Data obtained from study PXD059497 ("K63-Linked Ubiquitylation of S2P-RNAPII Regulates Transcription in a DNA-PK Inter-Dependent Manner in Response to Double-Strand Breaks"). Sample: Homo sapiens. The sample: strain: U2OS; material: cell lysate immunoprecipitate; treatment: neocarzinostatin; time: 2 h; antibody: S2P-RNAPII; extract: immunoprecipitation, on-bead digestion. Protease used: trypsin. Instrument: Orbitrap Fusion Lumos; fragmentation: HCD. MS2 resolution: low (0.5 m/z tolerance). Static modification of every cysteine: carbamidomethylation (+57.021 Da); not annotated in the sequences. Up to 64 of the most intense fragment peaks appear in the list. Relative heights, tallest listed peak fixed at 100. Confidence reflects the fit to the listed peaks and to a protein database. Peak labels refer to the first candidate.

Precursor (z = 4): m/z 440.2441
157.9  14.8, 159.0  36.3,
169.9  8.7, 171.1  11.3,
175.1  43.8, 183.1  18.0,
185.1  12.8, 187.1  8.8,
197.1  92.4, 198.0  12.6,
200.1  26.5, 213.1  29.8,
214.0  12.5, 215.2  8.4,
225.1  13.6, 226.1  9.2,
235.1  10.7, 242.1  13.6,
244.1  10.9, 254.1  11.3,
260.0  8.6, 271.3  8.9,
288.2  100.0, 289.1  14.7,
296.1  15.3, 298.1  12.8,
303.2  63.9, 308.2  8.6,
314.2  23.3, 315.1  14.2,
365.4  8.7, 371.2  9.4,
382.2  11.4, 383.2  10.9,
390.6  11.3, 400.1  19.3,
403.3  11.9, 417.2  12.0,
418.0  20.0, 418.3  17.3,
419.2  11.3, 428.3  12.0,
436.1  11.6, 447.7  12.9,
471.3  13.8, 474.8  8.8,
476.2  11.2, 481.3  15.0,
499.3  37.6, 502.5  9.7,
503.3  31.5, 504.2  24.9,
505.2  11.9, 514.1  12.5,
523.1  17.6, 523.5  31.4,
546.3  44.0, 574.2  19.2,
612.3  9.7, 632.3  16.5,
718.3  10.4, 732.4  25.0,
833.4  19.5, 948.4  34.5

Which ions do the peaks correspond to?
y1 +R (175.1); y3 +GA (303.2); y4 +D (418.3); y5 +K (546.3); y6 +W (732.4); y7 +T (833.4); y7²⁺ (417.2); y8 +D (948.4); y8²⁺ (474.8); y9²⁺ +P (523.5); b2 +KL (242.1); b5 +GTV (499.3); b6 +I (612.3); b4-H2O (382.2); b5-H2O (481.3); a5 (471.3); b4 or y4-H2O (400.1); Imm-W (159.0)

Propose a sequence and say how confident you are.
{"KLGTVITPDTWKDGAR": "very strong, 99%"}

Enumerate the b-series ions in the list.
b2, b5 and b6.

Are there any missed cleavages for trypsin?
Missed cleavages: 2; C-terminal to K1 and K12.